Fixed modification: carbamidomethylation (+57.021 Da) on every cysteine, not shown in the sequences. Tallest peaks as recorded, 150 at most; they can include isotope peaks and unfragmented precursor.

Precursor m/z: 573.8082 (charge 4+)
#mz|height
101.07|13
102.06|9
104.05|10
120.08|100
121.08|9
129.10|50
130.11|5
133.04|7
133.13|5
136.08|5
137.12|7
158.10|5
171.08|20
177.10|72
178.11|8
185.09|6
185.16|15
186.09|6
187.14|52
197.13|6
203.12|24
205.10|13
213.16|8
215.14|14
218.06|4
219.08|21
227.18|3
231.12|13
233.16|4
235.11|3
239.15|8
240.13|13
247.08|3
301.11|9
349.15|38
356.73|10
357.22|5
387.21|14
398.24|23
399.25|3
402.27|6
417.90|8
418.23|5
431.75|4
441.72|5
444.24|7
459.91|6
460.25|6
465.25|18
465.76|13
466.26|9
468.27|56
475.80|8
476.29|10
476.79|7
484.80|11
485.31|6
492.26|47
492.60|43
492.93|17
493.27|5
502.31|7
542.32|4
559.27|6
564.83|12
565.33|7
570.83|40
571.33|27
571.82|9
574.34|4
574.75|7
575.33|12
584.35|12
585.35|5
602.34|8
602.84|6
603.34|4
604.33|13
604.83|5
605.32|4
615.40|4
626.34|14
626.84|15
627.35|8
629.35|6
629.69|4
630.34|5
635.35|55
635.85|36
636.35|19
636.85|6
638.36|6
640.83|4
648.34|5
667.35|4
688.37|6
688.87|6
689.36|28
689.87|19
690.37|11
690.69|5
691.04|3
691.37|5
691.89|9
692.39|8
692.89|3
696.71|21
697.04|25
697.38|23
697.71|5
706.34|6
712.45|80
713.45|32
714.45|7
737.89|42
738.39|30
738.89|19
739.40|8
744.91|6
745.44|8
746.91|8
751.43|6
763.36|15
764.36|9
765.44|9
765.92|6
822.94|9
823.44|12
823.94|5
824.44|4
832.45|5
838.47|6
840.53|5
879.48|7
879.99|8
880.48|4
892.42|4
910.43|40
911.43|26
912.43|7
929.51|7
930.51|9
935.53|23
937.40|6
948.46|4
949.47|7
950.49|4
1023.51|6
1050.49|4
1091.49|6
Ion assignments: 502.31 -> y4; 615.40 -> y5 +L; 712.45 -> y6 +P; 356.73 -> y6++; 840.53 -> y7 +K; 484.80 -> y8++ +Q; 542.32 -> y9++ +D; 570.83 -> y10++ +G; 635.35 -> y11++ +E; 691.89 -> y12++ +L; 822.94 -> y14++ +DF; 879.48 -> y15++ +L; 629.35 -> y16+++ +K; 696.71 -> y18+++ +SD; 205.10 -> b2 +GF; 648.34 -> b6; 763.36 -> b7 +D; 910.43 -> b8 +F; 1023.51 -> b9 +L; 129.10 -> y1-H2O; 476.29 -> y8-NH3++; 626.34 -> y11-H2O++; 626.84 -> y11-NH3++; 892.42 -> b8-H2O; 177.10 -> a2; 301.11 -> int GDQ; 101.07 -> imm. Q; 102.06 -> imm. E; 120.08 -> imm. F; 121.08 -> imm. F isotope; 130.11 -> y1-H2O isotope; 178.11 -> a2 isotope; 357.22 -> y6++ isotope; 476.79 -> y8-NH3++ isotope; 485.31 -> y8++ isotope; 571.33 -> y10++ isotope; 627.35 -> y11-NH3++ isotope; 629.69 -> y16+++ isotope; 635.85 -> y11++ isotope; 636.35 -> y11++ 2nd isotope; 636.85 -> y11++ 3rd isotope; 692.39 -> y12++ isotope; 692.89 -> y12++ 2nd isotope; 697.04 -> y18+++ isotope; 697.38 -> y18+++ 2nd isotope; 697.71 -> y18+++ 3rd isotope; 713.45 -> y6 isotope; 714.45 -> y6 2nd isotope; 764.36 -> b7 isotope; 823.44 -> y14++ isotope; 823.94 -> y14++ 2nd isotope; 824.44 -> y14++ 3rd isotope; 879.99 -> y15++ isotope; 911.43 -> b8 isotope; 912.43 -> b8 2nd isotope
Peptide: GFSDKLDFLEGDQKPLAQRK [0.99]
Error: +5.5 ppm | Share of listed intensity explained: 48% | Cleavages seen: 14 of 19 | Protein's organism: Homo sapiens | Precursor neutral mass: 2291.204 Da

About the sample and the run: The sample was sourced from Homo sapiens. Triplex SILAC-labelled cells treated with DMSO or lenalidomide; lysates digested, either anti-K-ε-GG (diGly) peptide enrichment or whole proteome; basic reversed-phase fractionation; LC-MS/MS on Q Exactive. Conditions of this sample: extract: whole proteome; method: triplex SILAC (light/medium/heavy), basic reversed-phase fractionation, Q Exactive; silac mix: light DMSO, medium lenalidomide 1 uM, heavy lenalidomide 10 uM; fraction: 09. Proteolysis was carried out with trypsin. Fragmented by HCD.